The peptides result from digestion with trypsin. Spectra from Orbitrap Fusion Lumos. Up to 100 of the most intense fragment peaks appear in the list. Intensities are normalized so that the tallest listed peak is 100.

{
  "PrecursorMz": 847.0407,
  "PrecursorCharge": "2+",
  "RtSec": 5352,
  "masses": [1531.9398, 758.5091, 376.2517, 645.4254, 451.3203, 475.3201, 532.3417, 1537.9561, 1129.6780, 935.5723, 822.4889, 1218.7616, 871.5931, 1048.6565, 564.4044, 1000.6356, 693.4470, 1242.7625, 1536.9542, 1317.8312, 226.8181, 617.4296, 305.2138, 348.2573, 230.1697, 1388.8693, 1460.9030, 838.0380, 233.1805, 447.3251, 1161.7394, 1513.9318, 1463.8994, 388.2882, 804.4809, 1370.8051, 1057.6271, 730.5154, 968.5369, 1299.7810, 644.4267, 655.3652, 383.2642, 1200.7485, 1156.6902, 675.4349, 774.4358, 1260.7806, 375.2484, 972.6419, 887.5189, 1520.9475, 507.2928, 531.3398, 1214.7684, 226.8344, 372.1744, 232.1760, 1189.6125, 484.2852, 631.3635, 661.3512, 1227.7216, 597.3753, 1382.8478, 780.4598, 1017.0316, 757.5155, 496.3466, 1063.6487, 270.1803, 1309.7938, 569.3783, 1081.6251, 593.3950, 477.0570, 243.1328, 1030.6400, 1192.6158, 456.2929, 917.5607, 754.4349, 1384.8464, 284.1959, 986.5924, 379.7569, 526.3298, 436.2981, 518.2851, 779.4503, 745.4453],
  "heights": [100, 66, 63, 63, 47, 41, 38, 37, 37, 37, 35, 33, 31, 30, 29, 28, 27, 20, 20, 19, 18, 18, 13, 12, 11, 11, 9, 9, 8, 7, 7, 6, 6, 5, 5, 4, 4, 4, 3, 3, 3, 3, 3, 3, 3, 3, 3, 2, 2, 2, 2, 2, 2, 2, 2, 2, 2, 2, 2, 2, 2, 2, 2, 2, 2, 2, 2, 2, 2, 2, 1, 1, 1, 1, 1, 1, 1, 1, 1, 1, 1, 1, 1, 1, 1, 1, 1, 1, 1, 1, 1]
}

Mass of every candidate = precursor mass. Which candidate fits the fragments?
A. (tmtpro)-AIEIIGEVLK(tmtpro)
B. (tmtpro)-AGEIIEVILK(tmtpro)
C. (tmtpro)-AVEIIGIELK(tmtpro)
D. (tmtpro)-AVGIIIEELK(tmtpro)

D ((tmtpro)-AVGIIIEELK(tmtpro)). Looking at matched b and y ions, we get 6 for A, 6 for B, 10 for C and 18 for D.

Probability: 99%
Assigned peaks: 243.1328 int(IE) | 270.1803 int(VGI) | 284.1959 int(GII) | 305.2138 cleaved tag | 348.2573 a1 | 372.1744 int(IEE) | 376.2517 b1 | 383.2642 int(VGII) | 447.3251 a2 | 451.3203 y1 | 475.3201 b2 | 532.3417 b3 | 564.4044 y2 | 617.4296 a4 | 645.4254 b4 | 675.4349 y3-H2O | 693.4470 y3 | 730.5154 a5 | 758.5091 b5 | 804.4809 y4-H2O | 822.4889 y4 | 838.0380 precursor-H2O^2 | 871.5931 b6 | 917.5607 y5-H2O | 935.5723 y5 | 972.6419 a7 | 1000.6356 b7 | 1030.6400 y6-H2O | 1048.6565 y6 | 1129.6780 b8 | 1161.7394 y7 | 1200.7485 y8-H2O | 1214.7684 a9 | 1218.7616 y8 | 1242.7625 b9 | 1317.8312 y9